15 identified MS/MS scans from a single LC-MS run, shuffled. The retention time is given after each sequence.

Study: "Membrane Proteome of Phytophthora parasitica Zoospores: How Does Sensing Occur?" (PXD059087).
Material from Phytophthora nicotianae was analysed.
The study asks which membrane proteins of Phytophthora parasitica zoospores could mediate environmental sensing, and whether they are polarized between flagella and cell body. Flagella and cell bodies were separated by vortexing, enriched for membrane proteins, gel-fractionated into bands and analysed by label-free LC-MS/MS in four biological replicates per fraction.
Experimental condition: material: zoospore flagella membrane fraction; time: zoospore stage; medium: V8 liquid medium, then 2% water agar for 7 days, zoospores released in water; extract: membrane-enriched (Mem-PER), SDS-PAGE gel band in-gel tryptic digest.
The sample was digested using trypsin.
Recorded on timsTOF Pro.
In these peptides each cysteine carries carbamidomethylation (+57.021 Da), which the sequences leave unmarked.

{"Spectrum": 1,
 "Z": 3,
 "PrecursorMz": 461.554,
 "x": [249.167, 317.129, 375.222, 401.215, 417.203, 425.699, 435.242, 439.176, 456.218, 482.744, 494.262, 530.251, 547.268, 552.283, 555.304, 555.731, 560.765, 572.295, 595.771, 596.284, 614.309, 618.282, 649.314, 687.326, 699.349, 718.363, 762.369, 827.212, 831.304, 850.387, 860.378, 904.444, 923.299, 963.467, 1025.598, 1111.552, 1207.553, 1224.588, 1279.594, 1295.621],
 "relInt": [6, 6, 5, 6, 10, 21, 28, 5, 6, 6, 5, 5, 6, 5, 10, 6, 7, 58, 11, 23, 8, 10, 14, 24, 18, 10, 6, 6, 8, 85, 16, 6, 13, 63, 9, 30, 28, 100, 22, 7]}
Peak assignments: 435.24 -> y3 | 572.30 -> y4 | 687.33 -> y5 | 850.39 -> y6 | 425.70 -> y6^2 | 963.47 -> y7 | 1224.59 -> y9 | 1295.62 -> y10 | 547.27 -> y8-NH3^2 | 1207.55 -> y9-NH3 | 595.77 -> b10-H2O^2
Hits:
1. SANFLYDHPYR [99%]
tR = 18.2 min

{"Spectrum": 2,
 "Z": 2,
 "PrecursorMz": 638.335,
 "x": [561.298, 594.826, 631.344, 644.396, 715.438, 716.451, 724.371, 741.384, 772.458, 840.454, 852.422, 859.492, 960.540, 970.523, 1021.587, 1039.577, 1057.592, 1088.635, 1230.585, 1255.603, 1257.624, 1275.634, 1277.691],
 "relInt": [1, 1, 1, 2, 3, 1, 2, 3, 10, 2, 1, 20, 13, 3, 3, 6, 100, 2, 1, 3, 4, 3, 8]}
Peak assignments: 644.40 -> y6 | 715.44 -> y7 | 772.46 -> y8 | 859.49 -> y9 | 960.54 -> y10 | 1057.59 -> y11 | 594.83 -> y12^2 | 1039.58 -> y11-H2O
Hits:
1. SMPTSGAVDLVAK [99%]
tR = 23.4 min

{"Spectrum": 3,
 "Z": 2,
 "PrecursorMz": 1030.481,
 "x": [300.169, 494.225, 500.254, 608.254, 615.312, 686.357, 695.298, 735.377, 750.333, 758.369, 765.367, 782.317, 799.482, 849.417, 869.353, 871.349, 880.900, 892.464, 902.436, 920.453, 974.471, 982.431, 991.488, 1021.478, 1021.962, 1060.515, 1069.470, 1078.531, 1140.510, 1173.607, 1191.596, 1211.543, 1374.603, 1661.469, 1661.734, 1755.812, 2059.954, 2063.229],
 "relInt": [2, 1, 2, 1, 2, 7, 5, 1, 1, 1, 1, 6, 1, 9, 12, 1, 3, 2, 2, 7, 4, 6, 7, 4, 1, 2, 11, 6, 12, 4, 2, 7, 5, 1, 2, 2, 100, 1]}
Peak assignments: 608.25 -> y6 | 695.30 -> y7 | 782.32 -> y8 | 869.35 -> y9 | 982.43 -> y10 | 1069.47 -> y11 | 1140.51 -> y12 | 1211.54 -> y13 | 1374.60 -> y14 | 1661.73 -> y17 | 880.90 -> y18^2 | 300.17 -> b2 | 615.31 -> b5 | 686.36 -> b6 | 849.42 -> b7 | 920.45 -> b8 | 991.49 -> b9 | 1078.53 -> b10 | 1191.60 -> b11 | 902.44 -> b8-H2O | 1060.52 -> b10-H2O | 1173.61 -> b11-H2O | 892.46 -> a8 | 1021.48 -> precursor-H2O^2 | 1021.96 -> precursor-NH3^2 | 2059.95 -> precursor
Hits:
1. LWVSEAYAASLSSSDDSGSK [99%]
tR = 31.1 min

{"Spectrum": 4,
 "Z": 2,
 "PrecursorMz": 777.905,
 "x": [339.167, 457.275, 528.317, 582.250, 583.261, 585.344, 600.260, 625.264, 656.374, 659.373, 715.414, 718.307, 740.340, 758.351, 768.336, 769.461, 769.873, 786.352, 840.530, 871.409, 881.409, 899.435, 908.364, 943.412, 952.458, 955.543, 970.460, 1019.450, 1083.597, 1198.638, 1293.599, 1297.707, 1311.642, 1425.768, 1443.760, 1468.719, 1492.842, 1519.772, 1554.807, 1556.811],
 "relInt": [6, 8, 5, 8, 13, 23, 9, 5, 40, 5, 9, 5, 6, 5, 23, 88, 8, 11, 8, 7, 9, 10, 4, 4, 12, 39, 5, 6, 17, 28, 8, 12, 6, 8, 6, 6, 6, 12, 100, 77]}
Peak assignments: 457.28 -> y4 | 528.32 -> y5 | 585.34 -> y6 | 656.37 -> y7 | 769.46 -> y8 | 955.54 -> y9 | 1083.60 -> y10 | 1198.64 -> y11 | 1297.71 -> y12 | 1425.77 -> y13 | 600.26 -> b5 | 786.35 -> b6 | 899.44 -> b7 | 970.46 -> b8 | 1311.64 -> b12 | 339.17 -> b3-H2O | 582.25 -> b5-H2O | 768.34 -> b6-H2O | 881.41 -> b7-H2O | 952.46 -> b8-H2O | 1293.60 -> b12-H2O | 758.35 -> a6 | 1554.81 -> precursor
Hits:
1. EQVDQWLAGAVNPK [99%]
tR = 31.2 min

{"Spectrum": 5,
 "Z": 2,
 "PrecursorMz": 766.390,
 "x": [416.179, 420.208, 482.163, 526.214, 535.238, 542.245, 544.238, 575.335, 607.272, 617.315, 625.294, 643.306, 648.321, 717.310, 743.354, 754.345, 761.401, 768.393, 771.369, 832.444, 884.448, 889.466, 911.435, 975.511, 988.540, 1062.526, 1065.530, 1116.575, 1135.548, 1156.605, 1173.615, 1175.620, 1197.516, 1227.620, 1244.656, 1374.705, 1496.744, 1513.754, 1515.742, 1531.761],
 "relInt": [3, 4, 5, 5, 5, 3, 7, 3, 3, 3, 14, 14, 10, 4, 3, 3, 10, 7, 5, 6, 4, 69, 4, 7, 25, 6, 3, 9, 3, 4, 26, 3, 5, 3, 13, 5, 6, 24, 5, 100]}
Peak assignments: 420.21 -> y4 | 535.24 -> y5 | 648.32 -> y6 | 761.40 -> y7 | 832.44 -> y8 | 889.47 -> y9 | 988.54 -> y10 | 1173.62 -> y12 | 1244.66 -> y13 | 416.18 -> b5 | 544.24 -> b6 | 643.31 -> b7 | 771.37 -> b9 | 884.45 -> b10 | 1227.62 -> y13-NH3 | 625.29 -> b7-H2O | 754.35 -> b9-NH3 | 1531.76 -> precursor
Hits:
1. GTEAGQVGALIDEGSK [99%]
tR = 23.8 min

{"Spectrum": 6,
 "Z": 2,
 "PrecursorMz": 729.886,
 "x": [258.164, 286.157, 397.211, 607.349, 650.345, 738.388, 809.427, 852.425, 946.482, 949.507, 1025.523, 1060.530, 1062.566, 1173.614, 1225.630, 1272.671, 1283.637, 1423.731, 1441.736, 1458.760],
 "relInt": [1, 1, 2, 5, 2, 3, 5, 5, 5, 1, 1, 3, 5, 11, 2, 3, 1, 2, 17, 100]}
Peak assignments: 397.21 -> y3 | 607.35 -> y5 | 738.39 -> y6 | 809.43 -> y7 | 946.48 -> y8 | 1060.53 -> y9 | 1173.61 -> y10 | 286.16 -> b2 | 650.35 -> b5 | 852.43 -> b7 | 1062.57 -> b9 | 1225.63 -> b10 | 258.16 -> a2 | 1458.76 -> precursor
Hits:
1. WVLNHAMPIYSK [99%]
tR = 26.7 min

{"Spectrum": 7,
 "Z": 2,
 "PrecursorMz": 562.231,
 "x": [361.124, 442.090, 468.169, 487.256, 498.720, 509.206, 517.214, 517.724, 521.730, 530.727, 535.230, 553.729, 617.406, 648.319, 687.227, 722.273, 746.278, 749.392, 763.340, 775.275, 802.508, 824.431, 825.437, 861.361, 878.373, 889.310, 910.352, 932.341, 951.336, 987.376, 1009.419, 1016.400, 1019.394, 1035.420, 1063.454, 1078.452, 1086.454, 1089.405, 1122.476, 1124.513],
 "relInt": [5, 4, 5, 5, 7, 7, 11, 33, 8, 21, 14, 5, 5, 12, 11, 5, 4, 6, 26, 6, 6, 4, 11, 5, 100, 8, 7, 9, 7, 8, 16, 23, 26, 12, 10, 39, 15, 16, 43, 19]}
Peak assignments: 535.23 -> y5 | 648.32 -> y6 | 763.34 -> y7 | 878.37 -> y8 | 1009.42 -> y9 | 361.12 -> b3 | 861.36 -> y8-NH3 | 553.73 -> precursor-NH3^2
Hits:
1. NMDDLCGGNK [99%]
tR = 9.8 min

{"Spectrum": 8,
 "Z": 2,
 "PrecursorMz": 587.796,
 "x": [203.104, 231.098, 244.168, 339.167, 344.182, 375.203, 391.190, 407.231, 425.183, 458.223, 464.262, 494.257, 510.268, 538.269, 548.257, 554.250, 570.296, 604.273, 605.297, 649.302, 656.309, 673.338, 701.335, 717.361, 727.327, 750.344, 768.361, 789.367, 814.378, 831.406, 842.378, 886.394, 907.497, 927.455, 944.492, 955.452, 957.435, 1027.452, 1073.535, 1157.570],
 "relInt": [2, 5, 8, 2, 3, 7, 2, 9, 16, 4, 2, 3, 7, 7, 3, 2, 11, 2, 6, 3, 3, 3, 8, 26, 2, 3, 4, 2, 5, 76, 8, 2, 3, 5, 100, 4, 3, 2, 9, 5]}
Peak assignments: 244.17 -> y2 | 407.23 -> y3 | 570.30 -> y4 | 717.36 -> y5 | 831.41 -> y6 | 944.49 -> y7 | 1073.54 -> y8 | 231.10 -> b2 | 344.18 -> b3 | 458.22 -> b4 | 605.30 -> b5 | 768.36 -> b6 | 814.38 -> y6-NH3 | 927.46 -> y7-NH3 | 750.34 -> b6-H2O | 203.10 -> a2 | 375.20 -> int(INF) | 425.18 -> int(NFY) | 538.27 -> int(INFY)
Hits:
1. TEINFYYPK [99%]
tR = 26.6 min

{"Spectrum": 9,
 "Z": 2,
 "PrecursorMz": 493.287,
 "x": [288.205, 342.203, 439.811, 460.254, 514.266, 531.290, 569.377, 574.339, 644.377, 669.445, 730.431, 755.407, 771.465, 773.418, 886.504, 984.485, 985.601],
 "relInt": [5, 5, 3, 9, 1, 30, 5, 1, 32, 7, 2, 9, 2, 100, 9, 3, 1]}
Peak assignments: 288.21 -> y2 | 460.25 -> y4 | 531.29 -> y5 | 644.38 -> y6 | 773.42 -> y7 | 886.50 -> y8 | 342.20 -> b3 | 514.27 -> y5-NH3 | 755.41 -> y7-H2O
Hits:
1. VIEIAGDLR [99%]
tR = 24.0 min

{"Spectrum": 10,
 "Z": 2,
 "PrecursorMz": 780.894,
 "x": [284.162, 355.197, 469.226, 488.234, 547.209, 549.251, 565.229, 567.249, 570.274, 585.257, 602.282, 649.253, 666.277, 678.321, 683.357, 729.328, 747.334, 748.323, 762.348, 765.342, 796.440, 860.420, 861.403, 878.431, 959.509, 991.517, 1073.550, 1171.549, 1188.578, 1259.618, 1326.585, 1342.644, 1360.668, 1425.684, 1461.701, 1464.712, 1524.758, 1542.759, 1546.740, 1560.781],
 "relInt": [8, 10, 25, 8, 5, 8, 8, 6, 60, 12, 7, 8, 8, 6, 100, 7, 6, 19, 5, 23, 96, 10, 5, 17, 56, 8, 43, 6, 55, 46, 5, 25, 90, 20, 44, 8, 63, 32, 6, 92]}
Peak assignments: 469.23 -> y3 | 570.27 -> y4 | 683.36 -> y5 | 796.44 -> y6 | 959.51 -> y7 | 1073.55 -> y8 | 1188.58 -> y9 | 1259.62 -> y10 | 1360.67 -> y11 | 1461.70 -> y12 | 488.23 -> b5 | 602.28 -> b6 | 765.34 -> b7 | 878.43 -> b8 | 991.52 -> b9 | 1171.55 -> y9-NH3 | 1342.64 -> y11-H2O | 284.16 -> b3-H2O | 355.20 -> b4-H2O | 585.26 -> b6-NH3 | 747.33 -> b7-H2O | 748.32 -> b7-NH3 | 860.42 -> b8-H2O | 861.40 -> b8-NH3 | 1560.78 -> precursor
Hits:
1. VTTADNYILTMYR [99%]
tR = 31.4 min

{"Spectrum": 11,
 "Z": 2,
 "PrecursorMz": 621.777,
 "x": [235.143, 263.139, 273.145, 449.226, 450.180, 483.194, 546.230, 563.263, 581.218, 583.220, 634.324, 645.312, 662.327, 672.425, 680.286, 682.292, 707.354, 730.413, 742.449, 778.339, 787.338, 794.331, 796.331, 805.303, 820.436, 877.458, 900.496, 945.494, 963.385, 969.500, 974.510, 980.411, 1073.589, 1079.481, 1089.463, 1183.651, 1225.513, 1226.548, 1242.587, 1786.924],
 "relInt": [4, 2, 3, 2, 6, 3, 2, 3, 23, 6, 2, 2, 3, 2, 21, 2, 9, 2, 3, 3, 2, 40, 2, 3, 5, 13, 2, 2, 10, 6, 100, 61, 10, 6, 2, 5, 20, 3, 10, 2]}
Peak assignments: 450.18 -> y3 | 581.22 -> y4 | 680.29 -> y5 | 794.33 -> y6 | 980.41 -> y7 | 1079.48 -> y8 | 263.14 -> b2 | 449.23 -> b3 | 563.26 -> b4 | 662.33 -> b5 | 963.39 -> y7-NH3 | 546.23 -> b4-NH3 | 645.31 -> b5-NH3 | 235.14 -> a2
Hits:
1. YVWNVMCDR [99%]
tR = 28.7 min

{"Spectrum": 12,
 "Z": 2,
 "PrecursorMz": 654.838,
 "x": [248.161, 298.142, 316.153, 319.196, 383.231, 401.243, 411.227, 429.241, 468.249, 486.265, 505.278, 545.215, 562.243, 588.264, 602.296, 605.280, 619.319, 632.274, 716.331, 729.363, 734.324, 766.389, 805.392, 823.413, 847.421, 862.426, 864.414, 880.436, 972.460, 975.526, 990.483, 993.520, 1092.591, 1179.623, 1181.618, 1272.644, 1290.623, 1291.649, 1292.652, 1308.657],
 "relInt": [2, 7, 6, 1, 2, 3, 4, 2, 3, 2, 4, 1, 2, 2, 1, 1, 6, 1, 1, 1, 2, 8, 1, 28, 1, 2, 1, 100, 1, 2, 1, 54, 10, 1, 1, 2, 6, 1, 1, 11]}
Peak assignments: 248.16 -> y2 | 319.20 -> y3 | 505.28 -> y4 | 619.32 -> y5 | 766.39 -> y6 | 823.41 -> y7 | 880.44 -> y8 | 993.52 -> y9 | 1092.59 -> y10 | 1179.62 -> y11 | 316.15 -> b3 | 429.24 -> b4 | 486.27 -> b5 | 990.48 -> b9 | 602.30 -> y5-NH3 | 805.39 -> y7-H2O | 862.43 -> y8-H2O | 975.53 -> y9-H2O | 298.14 -> b3-H2O | 411.23 -> b4-H2O | 468.25 -> b5-H2O | 972.46 -> b9-H2O | 401.24 -> a4 | 1308.66 -> precursor
Hits:
1. ESVLGGFNWATK [99%]
tR = 32.2 min

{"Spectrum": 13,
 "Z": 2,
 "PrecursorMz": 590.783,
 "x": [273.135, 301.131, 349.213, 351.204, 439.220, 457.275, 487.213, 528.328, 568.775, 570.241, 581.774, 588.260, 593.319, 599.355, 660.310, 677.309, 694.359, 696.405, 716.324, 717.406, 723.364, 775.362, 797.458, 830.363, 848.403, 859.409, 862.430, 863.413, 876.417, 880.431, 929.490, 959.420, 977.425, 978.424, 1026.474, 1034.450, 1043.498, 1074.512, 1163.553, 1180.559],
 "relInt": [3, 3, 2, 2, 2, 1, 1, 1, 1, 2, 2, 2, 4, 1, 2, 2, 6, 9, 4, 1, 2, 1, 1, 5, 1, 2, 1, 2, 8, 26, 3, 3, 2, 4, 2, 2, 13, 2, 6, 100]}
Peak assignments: 351.20 -> y3 | 694.36 -> y6 | 880.43 -> y7 | 1043.50 -> y8 | 301.13 -> b2 | 487.21 -> b3 | 588.26 -> b4 | 716.32 -> b5 | 830.36 -> b6 | 977.43 -> b7 | 1034.45 -> b8 | 862.43 -> y7-H2O | 863.41 -> y7-NH3 | 1026.47 -> y8-NH3 | 570.24 -> b4-H2O | 959.42 -> b7-H2O | 273.14 -> a2 | 581.77 -> precursor-H2O^2 | 1180.56 -> precursor
Hits:
1. HYWTQNFGK [99%]
tR = 13.5 min

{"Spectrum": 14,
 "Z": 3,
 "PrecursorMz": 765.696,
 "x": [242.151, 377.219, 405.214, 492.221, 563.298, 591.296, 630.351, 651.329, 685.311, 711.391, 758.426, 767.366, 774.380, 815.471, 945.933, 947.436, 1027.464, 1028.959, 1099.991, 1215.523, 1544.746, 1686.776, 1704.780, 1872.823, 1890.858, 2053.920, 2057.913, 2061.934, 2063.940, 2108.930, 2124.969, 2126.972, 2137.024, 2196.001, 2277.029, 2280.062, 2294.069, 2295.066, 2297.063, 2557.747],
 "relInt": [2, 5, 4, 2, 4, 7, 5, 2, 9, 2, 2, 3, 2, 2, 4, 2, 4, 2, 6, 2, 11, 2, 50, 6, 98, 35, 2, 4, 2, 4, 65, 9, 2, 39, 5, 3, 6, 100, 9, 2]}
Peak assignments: 630.35 -> y6 | 815.47 -> y8 | 651.33 -> y12^2 | 1544.75 -> y14 | 1704.78 -> y15 | 1890.86 -> y16 | 945.93 -> y16^2 | 2053.92 -> y17 | 1027.46 -> y17^2 | 685.31 -> y17^3 | 2124.97 -> y18 | 2196.00 -> y19 | 242.15 -> b3 | 405.21 -> b4 | 591.30 -> b5 | 2061.93 -> b18 | 1686.78 -> y15-H2O | 377.22 -> a4 | 563.30 -> a5 | 2295.07 -> precursor
Hits:
1. VAAYWCNEDELEGKPIADSK [99%]
tR = 25.2 min

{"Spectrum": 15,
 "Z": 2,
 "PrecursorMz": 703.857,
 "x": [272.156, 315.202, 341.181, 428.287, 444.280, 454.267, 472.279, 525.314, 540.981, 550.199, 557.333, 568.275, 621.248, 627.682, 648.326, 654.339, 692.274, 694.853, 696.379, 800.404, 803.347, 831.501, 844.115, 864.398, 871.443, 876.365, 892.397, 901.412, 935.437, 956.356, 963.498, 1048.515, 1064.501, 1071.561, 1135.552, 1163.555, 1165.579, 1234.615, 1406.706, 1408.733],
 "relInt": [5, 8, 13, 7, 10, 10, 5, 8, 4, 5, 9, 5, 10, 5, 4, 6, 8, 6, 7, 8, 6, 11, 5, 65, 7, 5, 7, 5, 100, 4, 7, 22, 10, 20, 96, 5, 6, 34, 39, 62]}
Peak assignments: 315.20 -> y3 | 428.29 -> y4 | 557.33 -> y5 | 864.40 -> y7 | 935.44 -> y8 | 1048.52 -> y9 | 1135.55 -> y10 | 568.28 -> y10^2 | 1234.62 -> y11 | 272.16 -> b3 | 472.28 -> b5 | 1163.56 -> b11 | 800.40 -> y7-CH4SO | 341.18 -> b4-H2O | 454.27 -> b5-H2O | 444.28 -> a5 | 694.85 -> precursor-H2O^2 | 1406.71 -> precursor | 550.20 -> int(CM[Oxidation]EL)
Hits:
1. TAVSIACM[Oxidation]ELAPK [99%]
tR = 23.3 min